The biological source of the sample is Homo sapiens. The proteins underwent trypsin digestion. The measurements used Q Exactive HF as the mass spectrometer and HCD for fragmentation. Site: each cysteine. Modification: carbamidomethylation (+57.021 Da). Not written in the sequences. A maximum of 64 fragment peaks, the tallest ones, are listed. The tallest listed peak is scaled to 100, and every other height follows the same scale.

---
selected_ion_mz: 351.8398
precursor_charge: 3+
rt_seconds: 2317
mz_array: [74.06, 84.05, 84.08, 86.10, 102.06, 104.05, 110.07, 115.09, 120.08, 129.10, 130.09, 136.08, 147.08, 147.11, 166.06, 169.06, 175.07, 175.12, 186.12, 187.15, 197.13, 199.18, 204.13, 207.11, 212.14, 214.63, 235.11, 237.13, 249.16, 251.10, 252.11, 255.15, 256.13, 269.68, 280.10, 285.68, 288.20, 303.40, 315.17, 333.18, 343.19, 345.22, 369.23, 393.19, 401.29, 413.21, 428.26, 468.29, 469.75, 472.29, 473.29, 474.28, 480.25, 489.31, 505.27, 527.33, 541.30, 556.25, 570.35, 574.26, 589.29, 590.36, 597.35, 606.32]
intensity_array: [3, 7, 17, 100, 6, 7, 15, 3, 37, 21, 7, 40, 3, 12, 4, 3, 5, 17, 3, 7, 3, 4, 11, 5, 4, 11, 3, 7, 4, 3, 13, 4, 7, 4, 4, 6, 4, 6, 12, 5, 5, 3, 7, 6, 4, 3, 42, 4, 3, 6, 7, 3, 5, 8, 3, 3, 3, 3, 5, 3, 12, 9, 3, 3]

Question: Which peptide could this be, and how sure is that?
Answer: VHSSYFEGK
Confidence in the match: confident, 99%
Alternatives: none

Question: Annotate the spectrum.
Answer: 136.08 immonium Y; 120.08 immonium F; 129.10 y1-18; 84.08 immonium K-17; 110.07 immonium H; 315.17 y3-18; 147.11 y1; 204.13 y2; 130.09 y1-17; 84.05 immonium E-18; 237.13 b2; 102.06 immonium E; 393.19 b4-18; 480.25 y4; 333.18 y3; 556.25 b5-18; 74.06 y1^2+; 186.12 y2-18; 574.26 b5

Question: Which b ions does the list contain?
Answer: b2 and b5.

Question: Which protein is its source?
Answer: IQ motif and SEC7 domain-containing protein 1 (IQSEC1, Q6DN90), residues 187 to 195.